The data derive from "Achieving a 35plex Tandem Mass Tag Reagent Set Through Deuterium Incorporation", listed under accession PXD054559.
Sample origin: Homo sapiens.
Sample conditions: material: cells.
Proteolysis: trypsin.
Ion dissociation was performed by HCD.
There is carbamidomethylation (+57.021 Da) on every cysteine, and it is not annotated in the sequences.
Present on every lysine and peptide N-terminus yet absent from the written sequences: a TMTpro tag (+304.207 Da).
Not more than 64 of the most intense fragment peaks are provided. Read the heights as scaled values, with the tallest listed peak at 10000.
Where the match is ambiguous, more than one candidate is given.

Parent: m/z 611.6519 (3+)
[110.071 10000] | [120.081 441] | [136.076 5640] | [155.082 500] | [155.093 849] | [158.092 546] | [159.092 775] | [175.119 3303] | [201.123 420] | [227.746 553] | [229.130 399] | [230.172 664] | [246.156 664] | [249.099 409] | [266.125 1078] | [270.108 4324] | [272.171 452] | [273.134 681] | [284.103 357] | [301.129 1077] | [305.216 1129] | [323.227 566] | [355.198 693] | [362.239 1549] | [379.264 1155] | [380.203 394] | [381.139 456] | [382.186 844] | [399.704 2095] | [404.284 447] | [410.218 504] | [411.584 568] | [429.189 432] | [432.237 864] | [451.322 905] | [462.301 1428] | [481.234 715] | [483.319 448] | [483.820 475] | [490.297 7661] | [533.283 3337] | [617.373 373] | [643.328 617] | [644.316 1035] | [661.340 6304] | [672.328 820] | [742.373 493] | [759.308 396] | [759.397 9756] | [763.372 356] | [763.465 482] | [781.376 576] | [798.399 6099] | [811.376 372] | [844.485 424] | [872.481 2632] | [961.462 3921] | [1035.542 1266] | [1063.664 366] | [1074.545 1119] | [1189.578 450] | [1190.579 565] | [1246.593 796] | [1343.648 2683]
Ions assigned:
175.119	y1
246.156	y2
432.237	y3
533.283	y4
661.340	y5
798.399	y6
399.704	y6++
961.462	y7
481.234	y7++
1074.545	y8
1189.578	y9
1246.593	y10
1343.648	y11
672.328	y11++
362.239	b1
490.297	b2
759.397	b5
872.481	b6
1035.542	b7
158.092	y1-NH3
229.130	y2-NH3
643.328	y5-H2O
644.316	y5-NH3
781.376	y6-NH3
742.373	b5-NH3
462.301	a2
844.485	a6
155.082	int(PG)
266.125	int(HQ)
270.108	int(PGD)
273.134	int(YH-CO)
301.129	int(YH)
429.189	int(YHQ)
110.071	Imm-H
136.076	Imm-Y
159.092	Imm-W
305.216	whole tag
1190.579	y9 isotope
Proposed peptide: GQPGDIYHQTWAR
P(correct): 99%
PTMs: only the fixed ones
Chemical formula: C76[13C]7H122N22[15N]2O23
Mass error: +2.6 ppm
Backbone bonds with an ion: 12 of 12
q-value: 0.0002
Source protein: Lysosomal acid glucosylceramidase (GBA1, P04062)
Location: 238-250
Observed mass: 1831.934 Da
Residues the ladder does not order: none